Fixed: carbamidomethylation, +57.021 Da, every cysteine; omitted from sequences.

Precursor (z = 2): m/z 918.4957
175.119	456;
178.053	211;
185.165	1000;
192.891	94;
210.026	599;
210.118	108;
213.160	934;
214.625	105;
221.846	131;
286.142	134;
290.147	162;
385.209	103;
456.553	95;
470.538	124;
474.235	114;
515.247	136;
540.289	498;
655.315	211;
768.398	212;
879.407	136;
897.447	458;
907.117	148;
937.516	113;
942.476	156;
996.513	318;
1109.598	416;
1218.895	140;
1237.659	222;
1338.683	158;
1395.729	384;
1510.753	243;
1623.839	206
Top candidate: LVLDGTQLVELDHIDR (0.99)
Elemental formula: C80H134N22O27; Calculated monoisotopic mass: 1834.9789 Da; Bond coverage: 12 of 15; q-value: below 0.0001; From protein: Uncharacterized protein (LtaPh_2624200, A0A640KK23); Precursor neutral mass: 1834.977 Da
Identified fragments: 175.119 -> y1 | 185.165 -> a2 | 213.160 -> b2 | 286.142 -> int(LDG) | 290.147 -> y2 | 385.209 -> int(VLDG) | 540.289 -> y4 | 655.315 -> y5 | 768.398 -> y6 | 897.447 -> y7 | 996.513 -> y8 | 1109.598 -> y9 | 1237.659 -> y10 | 1395.729 -> y12 | 1510.753 -> y13 | 1623.839 -> y14

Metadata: Organisms in this study: Leishmania tarentolae and Trypanosoma cruzi cruzi. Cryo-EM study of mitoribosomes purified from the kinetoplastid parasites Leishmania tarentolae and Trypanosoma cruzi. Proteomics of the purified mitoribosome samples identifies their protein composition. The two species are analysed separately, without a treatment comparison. The enzyme used for digestion was trypsin. Data were collected on Q Exactive.